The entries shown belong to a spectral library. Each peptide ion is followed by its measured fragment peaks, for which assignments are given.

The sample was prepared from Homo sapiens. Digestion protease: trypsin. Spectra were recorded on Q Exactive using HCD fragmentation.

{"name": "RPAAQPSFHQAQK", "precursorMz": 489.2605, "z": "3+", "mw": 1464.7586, "data": [[101.071, 14, "imm. Q"], [110.072, 28, "imm. H"], [115.087, 6], [120.081, 9, "imm. F"], [129.103, 59, "y1-18"], [130.087, 13, "y1-17"], [133.061, 13], [136.077, 5], [143.082, 5], [147.113, 46, "y1"], [149.045, 13], [166.062, 4], [167.056, 11], [173.130, 5], [175.120, 24], [183.113, 10], [185.130, 6], [187.144, 8], [199.181, 7], [201.124, 6], [204.099, 4], [215.139, 10], [227.176, 5], [230.115, 4], [237.135, 7, "b2-17"], [242.150, 20], [243.154, 20], [246.182, 7], [258.146, 4, "y2-17"], [262.141, 34], [271.177, 7], [275.136, 6], [280.948, 4], [286.177, 13], [303.203, 10], [304.206, 19], [312.920, 6], [313.224, 18], [314.227, 33], [341.218, 7], [342.222, 16], [343.220, 4], [357.214, 5], [375.238, 14], [396.236, 12, "b4"], [400.985, 66], [413.269, 6], [418.996, 100], [453.289, 6], [460.242, 5], [470.320, 6], [471.295, 5], [474.270, 5, "y4"], [479.295, 6], [479.791, 5], [515.335, 7], [524.297, 16, "b5"], [560.786, 6, "b10^2"], [596.308, 7, "b11^2"], [611.329, 6, "y5"], [708.390, 4, "b7"], [716.366, 4], [855.457, 5, "b8"], [942.481, 5, "y8"]]}
ID confidence: 0.99

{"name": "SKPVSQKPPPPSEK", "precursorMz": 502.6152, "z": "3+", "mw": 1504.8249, "data": [[101.071, 2, "imm. Q"], [105.066, 2], [126.055, 2], [129.103, 100, "y1-18"], [130.087, 3, "y1-17"], [147.066, 3], [147.113, 5, "y1"], [149.045, 41], [167.056, 13], [169.134, 12], [171.113, 2], [195.113, 2], [197.129, 7], [198.124, 5, "b2-18"], [203.104, 2], [216.098, 6], [216.135, 14, "b2"], [221.085, 11], [231.098, 2], [239.096, 6], [239.150, 1], [240.134, 4], [254.150, 3], [272.174, 4], [281.052, 43], [284.160, 3, "int PVS"], [299.062, 66], [301.188, 2], [326.966, 4], [327.167, 3], [327.677, 2, "y6^2"], [341.019, 8], [344.193, 2, "int SQK"], [344.977, 14], [359.029, 13], [376.204, 11, "y7^2"], [394.207, 2], [412.219, 4, "int PVSQ"], [415.037, 46], [429.201, 2], [430.908, 4, "y12^3"], [460.242, 3, "y4"], [523.292, 1], [540.315, 8, "int PVSQK"], [547.793, 4, "y10^2"], [557.295, 13, "y5"], [558.305, 3], [559.316, 1], [597.331, 2, "y11^2"], [605.295, 1, "int PPPPSE"], [623.302, 2], [629.366, 2], [636.853, 2, "y12-18^2"], [637.360, 4], [645.857, 22, "y12^2"], [654.347, 12, "y6"], [733.415, 3], [751.400, 32, "y7"], [771.446, 2], [772.439, 3], [788.429, 1], [867.377, 2], [879.491, 3, "y8"], [1094.590, 6, "y10"]]}
ID confidence: 0.98